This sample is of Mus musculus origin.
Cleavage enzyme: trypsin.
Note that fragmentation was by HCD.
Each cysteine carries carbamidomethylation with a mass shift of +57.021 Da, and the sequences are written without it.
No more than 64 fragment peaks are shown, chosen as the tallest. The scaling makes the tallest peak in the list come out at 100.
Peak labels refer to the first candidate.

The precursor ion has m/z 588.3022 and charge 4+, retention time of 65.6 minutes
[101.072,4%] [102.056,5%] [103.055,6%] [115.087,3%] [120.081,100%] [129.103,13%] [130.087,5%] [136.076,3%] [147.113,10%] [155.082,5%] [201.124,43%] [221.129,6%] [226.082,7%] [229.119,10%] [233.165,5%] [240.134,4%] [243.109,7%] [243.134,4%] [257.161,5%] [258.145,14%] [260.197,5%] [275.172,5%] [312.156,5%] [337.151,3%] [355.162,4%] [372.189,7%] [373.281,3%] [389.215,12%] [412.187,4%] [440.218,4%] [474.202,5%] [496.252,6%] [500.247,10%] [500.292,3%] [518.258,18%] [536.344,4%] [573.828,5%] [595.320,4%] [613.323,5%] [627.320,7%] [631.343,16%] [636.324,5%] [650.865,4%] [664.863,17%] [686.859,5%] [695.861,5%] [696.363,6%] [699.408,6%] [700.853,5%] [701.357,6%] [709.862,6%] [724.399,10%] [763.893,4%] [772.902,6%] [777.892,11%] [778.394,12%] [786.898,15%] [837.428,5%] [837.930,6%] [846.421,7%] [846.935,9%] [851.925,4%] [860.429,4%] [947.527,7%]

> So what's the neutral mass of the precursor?
2349.180 Da, found by subtracting 1.00728 from the m/z and multiplying the difference by 4.

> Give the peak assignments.
147.113: y1 +K
275.172: y2 +Q
389.215: y3 +N
518.258: y4 +E
631.343: y5 +L
636.324: b10²⁺
709.862: b11²⁺ +F
786.898: b13²⁺ +PG
860.429: b14²⁺ +F
129.103: y1-H2O
130.087: y1-NH3
257.161: y2-H2O
258.145: y2-NH3
372.189: y3-NH3
500.247: y4-H2O
496.252: b4-H2O
595.320: b5-H2O
627.320: b10-H2O²⁺
700.853: b11-H2O²⁺
777.892: b13-H2O²⁺
851.925: b14-NH3²⁺
102.056: a1
155.082: int(PG)
201.124: int(DL-CO)
229.119: int(DL)
243.109: int(NQ)
243.134: int(LE)
101.072: immonium Q
120.081: immonium F
701.357: b11-H2O²⁺ iso1
778.394: b13-H2O²⁺ iso1

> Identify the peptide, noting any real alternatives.
EDLRVLMEREFPGFLENQK
Conf.: 99%

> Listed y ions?
y1, y2, y3, y4 and y5.

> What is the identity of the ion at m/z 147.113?
The annotation at m/z 147.113 is y1, which stands for the last residue (K), charge 1+.

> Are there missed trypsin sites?
The peptide has 2, after R4 and R9.

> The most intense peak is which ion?
m/z 120.081 is due to immonium F, that is, the immonium ion of phenylalanine.